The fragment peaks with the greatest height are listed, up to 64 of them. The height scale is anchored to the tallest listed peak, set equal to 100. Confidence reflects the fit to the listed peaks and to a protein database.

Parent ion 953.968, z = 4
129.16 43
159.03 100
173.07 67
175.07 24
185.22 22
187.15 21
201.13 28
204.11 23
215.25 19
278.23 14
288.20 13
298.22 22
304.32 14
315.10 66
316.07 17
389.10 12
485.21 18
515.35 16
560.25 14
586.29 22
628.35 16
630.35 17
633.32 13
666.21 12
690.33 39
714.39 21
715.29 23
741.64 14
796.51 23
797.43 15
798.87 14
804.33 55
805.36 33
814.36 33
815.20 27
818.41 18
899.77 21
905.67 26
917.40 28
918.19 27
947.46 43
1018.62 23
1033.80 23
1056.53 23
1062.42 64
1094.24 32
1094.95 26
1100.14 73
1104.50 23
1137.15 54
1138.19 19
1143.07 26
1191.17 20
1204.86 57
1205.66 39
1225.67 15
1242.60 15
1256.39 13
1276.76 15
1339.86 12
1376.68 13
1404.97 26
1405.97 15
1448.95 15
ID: TVWQLSDSSPIDHLNFHKPDFSELTLNGSLEER picked at isotope +1
Chance of being right: 0.40
Competing matches: TVWQLSDSSPIDHLN[Deamidated]FHKPDFSELTLNGSLEER [0.35]
A deamidated peptide is hard to tell from a heavier isotope of the unmodified one.
Peak annotations, assuming the first: 175.07 = y1 +R | 633.32 = y5 | 690.33 = y6 +G | 804.33 = y7 +N | 1018.62 = y9 +TL | 1404.97 = y24^2 | 1062.42 = y28^3 | 1100.14 = y29^3 +L | 1204.86 = y31^3 +WQ | 201.13 = b2 +TV | 515.35 = b4 +WQ | 628.35 = b5 +L | 715.29 = b6 +S | 1276.76 = b22^2 | 173.07 = a2 | 917.40 = y8 or b8 | 1242.60 = y11-H2O or y21^2 | 159.03 = immonium W | 805.36 = y7 isotope

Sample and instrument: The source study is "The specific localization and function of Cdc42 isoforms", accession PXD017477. Origin (species): Homo sapiens. The study asks whether the two splice isoforms of CDC42, the ubiquitous (CDC42u) and the brain isoform (CDC42b), bind different partners. GFP-tagged constitutively active forms of each isoform, and a GFP-only control, were expressed in HEK cells and pulled down with GFP-Trap beads. Co-precipitated proteins were identified by LC-MS/MS with 4 replicates per condition. The sample was digested using trypsin. Spectra from Orbitrap Fusion, fragmentation method HCD. Fragment m/z values are accurate only to about 0.5.